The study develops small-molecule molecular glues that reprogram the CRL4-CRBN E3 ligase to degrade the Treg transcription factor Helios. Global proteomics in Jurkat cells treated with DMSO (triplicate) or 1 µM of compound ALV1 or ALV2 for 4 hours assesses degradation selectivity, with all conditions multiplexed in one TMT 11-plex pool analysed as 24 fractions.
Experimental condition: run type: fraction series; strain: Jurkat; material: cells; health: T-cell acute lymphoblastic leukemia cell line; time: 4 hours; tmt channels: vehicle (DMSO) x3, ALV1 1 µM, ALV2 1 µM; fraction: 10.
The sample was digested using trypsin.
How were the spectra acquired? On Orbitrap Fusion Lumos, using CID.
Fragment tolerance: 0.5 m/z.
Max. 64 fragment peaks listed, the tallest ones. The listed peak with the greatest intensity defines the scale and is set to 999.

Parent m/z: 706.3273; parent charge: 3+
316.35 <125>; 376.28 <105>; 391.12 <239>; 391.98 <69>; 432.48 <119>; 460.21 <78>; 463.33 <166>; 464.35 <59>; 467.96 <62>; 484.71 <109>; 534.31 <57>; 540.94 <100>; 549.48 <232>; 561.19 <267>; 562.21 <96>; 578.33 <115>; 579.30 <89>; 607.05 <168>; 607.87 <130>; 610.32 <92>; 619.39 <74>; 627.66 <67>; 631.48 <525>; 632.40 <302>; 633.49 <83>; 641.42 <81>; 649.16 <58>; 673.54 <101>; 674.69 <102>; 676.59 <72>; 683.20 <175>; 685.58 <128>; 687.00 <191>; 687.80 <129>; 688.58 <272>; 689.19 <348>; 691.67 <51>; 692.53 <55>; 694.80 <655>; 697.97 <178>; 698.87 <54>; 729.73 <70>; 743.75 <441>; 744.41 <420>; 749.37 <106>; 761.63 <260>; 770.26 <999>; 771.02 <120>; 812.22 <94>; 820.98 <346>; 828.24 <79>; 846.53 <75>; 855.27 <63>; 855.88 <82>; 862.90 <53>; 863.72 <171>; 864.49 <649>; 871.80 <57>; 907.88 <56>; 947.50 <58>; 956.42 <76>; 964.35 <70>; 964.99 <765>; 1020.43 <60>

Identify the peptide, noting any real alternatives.
(ac)-M(ox)NSSTPSTGVYANGNDSK(tmt)
Match confidence: confident
Could also be: none in contention

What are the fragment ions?
376.28	y(1)
391.12	b(3)
391.98	b(3) isotope
432.48	y(6)^2+
460.21	b(4)-H2O
463.33	y(2)
464.35	y(2) isotope
467.96	y(7)^2+
549.48	y(8)^2+
578.33	y(3)
692.53	y(4)
749.37	y(5)
770.26	y(13)^2+ or b(15)^2+
863.72	y(6) or y(15)^2+
1020.43	b(10)

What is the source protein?
Isoform 2 of Polypyrimidine tract-binding protein 3 (PTBP3, O95758-2), residues 1 to 18; number of other genes with the same peptide: 1.

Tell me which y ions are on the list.
y1, y2, y3, y4, y5, y6, y7 and y8.